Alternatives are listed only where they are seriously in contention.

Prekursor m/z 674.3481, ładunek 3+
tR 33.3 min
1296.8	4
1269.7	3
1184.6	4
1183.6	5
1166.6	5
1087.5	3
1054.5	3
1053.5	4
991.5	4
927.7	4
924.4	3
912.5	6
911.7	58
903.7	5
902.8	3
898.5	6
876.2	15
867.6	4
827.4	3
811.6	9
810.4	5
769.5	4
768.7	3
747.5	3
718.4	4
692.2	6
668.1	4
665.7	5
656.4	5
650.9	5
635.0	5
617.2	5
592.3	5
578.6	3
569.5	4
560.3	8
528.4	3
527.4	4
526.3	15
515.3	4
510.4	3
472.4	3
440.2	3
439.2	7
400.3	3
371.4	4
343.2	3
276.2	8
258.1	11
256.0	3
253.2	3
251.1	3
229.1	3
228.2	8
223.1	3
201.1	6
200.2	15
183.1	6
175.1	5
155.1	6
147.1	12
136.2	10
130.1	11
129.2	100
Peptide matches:
#1 AKAEADRLIENGNISYEK	99%
Modifications: none
Molecular formula: C86H141N25O31
Calculated mass: 2020.0225 Da
Mass error: -0.0 ppm
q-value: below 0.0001
Source protein: Cell division initiation protein (MSMEG_2416, A0QV18)
Residues: 143-160
Organism: Mycolicibacterium smegmatis
Order taken from the database: A1-K2, A5-D6, R7-L8, E10-N11, N13-I14
Matched peaks: 129.2 = y1-H2O; 911.7 = y16^2; 526.3 = y4; 876.2 = y15^2; 200.2 = b2; 147.1 = y1; 258.1 = y2-H2O; 811.6 = y14^2; 276.2 = y2; 439.2 = y3; 1166.6 = y10; 635.0 = b12^2; 810.4 = y7; 1053.5 = y9; 718.4 = y12^2; 1054.5 = y9 isotope; 400.3 = b4; 253.2 = b3-H2O

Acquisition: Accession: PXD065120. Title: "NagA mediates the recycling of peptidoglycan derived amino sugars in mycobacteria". Taxonomy: Mycolicibacterium smegmatis. Conditions of this sample: material: whole cells; medium: Middlebrook 7H9; time: mid-exponential phase (OD600 0.8); genotype: wild type. Protein cleavage by trypsin. Spectrometer: Orbitrap Fusion. Low-resolution MS/MS; allow 0.5 m/z on fragment masses.